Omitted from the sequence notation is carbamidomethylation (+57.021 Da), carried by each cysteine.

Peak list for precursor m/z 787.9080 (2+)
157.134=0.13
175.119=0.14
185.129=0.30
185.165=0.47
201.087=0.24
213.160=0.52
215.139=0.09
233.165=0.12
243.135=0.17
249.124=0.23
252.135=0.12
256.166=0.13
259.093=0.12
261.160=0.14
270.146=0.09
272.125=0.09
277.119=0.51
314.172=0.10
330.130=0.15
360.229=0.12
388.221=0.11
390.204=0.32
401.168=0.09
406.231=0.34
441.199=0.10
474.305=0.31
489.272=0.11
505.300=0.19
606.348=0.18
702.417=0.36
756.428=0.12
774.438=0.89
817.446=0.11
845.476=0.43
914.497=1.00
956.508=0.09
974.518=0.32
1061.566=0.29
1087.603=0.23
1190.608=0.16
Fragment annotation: 175.119: y1, 474.305: y4, 702.417: y6, 817.446: y7, 914.497: y8, 1061.566: y9, 1190.608: y10, 185.129: b2, 256.166: b3, 157.134: a2, 272.125: AAE internal, 330.130: AEE internal, 401.168: AAEE internal, 441.199: PDLD internal
What it could be:
1. IAAEEFPDLDVTVR (almost certain)
Formula: C70H111N17O24
Calculated mass: 1573.7988 Da
Precursor mass error: +1.7 ppm
Intensity explained: 34%
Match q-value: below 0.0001
Protein: Tex-like protein N-terminal domain protein (HMPREF0397_1448, D5RE13)
Location: 422-435
Taxon: Fusobacterium nucleatum
Measured neutral mass: 1573.801 Da
Stretches of unproven order: I1-A2, L9-D10, V11-V13
Likely interfering peptide: VLFELEAPATVGTTK (2+, m/z 788.44): 213.160: b2, 360.229: b3, 406.231: y4, 489.272: b4, 505.300: y5, 606.348: y6, 774.438: y8, 845.476: y9, 974.518: y10, 1087.603: y11

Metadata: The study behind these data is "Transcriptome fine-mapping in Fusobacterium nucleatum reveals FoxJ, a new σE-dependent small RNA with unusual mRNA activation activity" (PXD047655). The sample comes from Fusobacterium nucleatum subsp. nucleatum ATCC 23726. Sample conditions: strain: ATCC 23726; material: cells; genome: NZ_CP028109.1. Digestion protease: trypsin. For these measurements the instrument was Orbitrap Fusion and fragmentation was done by HCD.